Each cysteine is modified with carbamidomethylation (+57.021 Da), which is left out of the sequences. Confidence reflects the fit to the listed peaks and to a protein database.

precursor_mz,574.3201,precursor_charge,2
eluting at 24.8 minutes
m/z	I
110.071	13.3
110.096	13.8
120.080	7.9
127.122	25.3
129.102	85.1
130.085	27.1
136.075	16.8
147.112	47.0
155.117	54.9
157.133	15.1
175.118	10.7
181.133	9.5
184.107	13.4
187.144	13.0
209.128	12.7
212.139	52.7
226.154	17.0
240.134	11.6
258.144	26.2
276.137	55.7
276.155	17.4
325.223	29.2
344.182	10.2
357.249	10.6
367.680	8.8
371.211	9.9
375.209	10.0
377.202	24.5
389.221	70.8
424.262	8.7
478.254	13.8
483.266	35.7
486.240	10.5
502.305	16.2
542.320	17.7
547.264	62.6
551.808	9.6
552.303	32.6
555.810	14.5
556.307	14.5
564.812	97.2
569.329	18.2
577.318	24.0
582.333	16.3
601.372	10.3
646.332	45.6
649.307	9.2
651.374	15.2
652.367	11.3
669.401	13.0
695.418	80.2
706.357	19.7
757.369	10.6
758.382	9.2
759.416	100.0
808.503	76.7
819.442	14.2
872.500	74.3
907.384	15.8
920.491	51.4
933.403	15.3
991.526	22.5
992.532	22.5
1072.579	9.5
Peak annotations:
- 175.118: y1 +R
- 547.264: y5
- 646.332: y6 +V
- 759.416: y7 +I
- 872.500: y8 +I
- 276.137: b2 +M[Oxidation]K
- 389.221: b3 +I
- 502.305: b4 +I
- 601.372: b5 +V
- 483.266: y5-CH4SO
- 582.333: y6-CH4SO
- 695.418: y7-CH4SO
- 808.503: y8-CH4SO
- 212.139: b2-CH4SO
- 325.223: b3-CH4SO
- 371.211: b3-H2O
- 478.254: b9-H2O²⁺
- 542.320: p-CH4SO²⁺
Ranked matches:
* M[Oxidation]KIIVPM[Oxidation]AGR [98%]
Modifications: oxidation on M1 and oxidation on M7; Elemental formula: C49H90N14O13S2; Error: +0.3 ppm; Explained intensity: 45%; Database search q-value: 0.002; From protein: Nucleotidyl transferase (Fjoh_1064, A5FL23); Neutral mass: 1146.626 Da; Stretches of unproven order: M1-K2, P6-G9
Likely also present: SRNQYEEISEKPLK, 3+, precursor 574.30. Ions: y1 147.112, y3 357.249, b4 486.240, b5 649.307, b7 907.384, y9 1072.579

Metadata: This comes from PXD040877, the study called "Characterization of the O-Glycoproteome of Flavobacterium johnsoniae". The material is from Flavobacterium johnsoniae UW101. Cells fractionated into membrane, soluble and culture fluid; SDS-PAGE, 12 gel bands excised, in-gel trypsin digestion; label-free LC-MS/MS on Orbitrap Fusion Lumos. Sample conditions: strain: UW101; extract: SDS-PAGE gel bands, trypsin digest. Peptides were produced with trypsin as the protease. Mass spectrometer: Orbitrap Fusion Lumos.